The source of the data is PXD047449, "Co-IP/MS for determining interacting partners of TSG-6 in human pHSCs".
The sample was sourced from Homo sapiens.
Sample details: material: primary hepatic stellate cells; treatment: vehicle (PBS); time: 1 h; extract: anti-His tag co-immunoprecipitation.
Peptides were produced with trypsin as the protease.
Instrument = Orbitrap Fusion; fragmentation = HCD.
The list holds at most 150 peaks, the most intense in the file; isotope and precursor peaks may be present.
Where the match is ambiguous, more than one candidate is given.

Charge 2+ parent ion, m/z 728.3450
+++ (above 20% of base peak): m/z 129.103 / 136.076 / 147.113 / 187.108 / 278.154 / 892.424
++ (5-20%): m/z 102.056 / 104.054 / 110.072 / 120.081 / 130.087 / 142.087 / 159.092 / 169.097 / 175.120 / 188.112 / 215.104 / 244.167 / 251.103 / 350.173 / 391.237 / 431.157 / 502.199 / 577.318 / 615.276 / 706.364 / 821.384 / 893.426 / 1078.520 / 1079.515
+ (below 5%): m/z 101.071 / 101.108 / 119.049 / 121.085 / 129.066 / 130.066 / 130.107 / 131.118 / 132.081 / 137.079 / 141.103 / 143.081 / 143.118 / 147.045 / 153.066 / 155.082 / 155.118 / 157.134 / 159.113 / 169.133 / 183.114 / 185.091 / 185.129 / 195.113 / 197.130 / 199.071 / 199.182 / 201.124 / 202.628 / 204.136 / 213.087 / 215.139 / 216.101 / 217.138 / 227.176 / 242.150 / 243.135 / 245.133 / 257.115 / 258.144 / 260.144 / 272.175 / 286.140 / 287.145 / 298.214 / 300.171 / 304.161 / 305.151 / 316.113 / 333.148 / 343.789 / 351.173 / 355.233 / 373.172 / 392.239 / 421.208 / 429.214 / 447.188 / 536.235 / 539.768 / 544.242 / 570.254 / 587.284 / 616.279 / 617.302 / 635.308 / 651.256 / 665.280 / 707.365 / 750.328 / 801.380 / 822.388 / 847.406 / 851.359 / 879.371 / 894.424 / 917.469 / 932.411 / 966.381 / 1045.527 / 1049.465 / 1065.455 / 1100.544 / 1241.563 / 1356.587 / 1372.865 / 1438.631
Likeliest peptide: VDYK[Carboxymethyl]ADEWLMK 75%
Fragment assignments: 187.108: a2 | 136.076: immonium Y | 892.424: y7 | 129.103: y1-H2O | 147.113: y1 | 278.154: y2 | 130.087: y1-NH3 | 159.092: immonium W | 350.173: a3 | 215.104: b2 | 893.426: y7 13C | 104.054: immonium M | 821.384: y6 | 1078.520: y8 | 391.237: y3 | 706.364: y5 | 188.112: a2 13C | 577.318: y4 | 431.157: DEW internal | 1079.515: y8 13C | 102.056: immonium E | 894.424: y7 13C2 | 879.371: b7 | 137.079: immonium Y 13C | 1241.563: y9 | 536.235: DYK[Carboxymethyl]A internal | 750.328: b6 | 822.388: y6 13C | 635.308: b5 | 1356.587: y10 | 316.113: ADE internal | 1065.455: b8 | 421.208: YK[Carboxymethyl]A internal | 429.214: EWL internal | 539.768: y8++ | 245.133: LM internal | 544.242: DEWL internal | 373.172: K[Carboxymethyl]AD internal | 260.144: y2-H2O | 272.175: WL-CO internal | 300.171: WL internal | 258.144: K[Carboxymethyl]A internal | 130.107: y1-H2O 13C | 707.365: y5 13C | 101.108: immonium K | 617.302: b5-H2O | 392.239: y3 13C | 217.138: LM-CO internal